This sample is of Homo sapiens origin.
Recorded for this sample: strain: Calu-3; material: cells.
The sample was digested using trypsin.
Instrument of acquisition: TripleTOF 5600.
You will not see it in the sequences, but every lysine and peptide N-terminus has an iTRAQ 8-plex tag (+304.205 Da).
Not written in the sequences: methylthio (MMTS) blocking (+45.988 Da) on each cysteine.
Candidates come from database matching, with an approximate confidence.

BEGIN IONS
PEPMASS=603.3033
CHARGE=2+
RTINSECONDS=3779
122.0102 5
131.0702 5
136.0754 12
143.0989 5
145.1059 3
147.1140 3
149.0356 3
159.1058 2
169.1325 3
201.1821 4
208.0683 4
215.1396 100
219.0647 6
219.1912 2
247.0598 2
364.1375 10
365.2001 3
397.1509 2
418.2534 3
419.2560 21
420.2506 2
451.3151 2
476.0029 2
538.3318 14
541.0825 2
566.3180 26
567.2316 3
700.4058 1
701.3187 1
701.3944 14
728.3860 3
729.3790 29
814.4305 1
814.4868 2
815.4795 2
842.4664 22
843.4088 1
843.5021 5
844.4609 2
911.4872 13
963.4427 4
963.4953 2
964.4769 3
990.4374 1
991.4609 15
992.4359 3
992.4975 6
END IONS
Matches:
#1 NFYLCPV, 95%
PTMs: only the fixed ones; Theoretical neutral mass: 1204.5927 Da; Error: -0.6 ppm; Intensity explained: 70%; Bond coverage: 5 of 6; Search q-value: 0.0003; Protein match: Double-stranded RNA-specific adenosine deaminase (ADAR, P55265); Residues: 1220-1226; Taxon: Homo sapiens; Precursor neutral mass: 1204.592 Da; Order not shown by the fragments: P6-V7
Annotation: 136.0754 -> imm Y; 215.1396 -> y2; 364.1375 -> y3; 419.2560 -> b1; 538.3318 -> a2; 566.3180 -> b2; 701.3944 -> a3; 729.3790 -> b3; 842.4664 -> b4; 991.4609 -> b5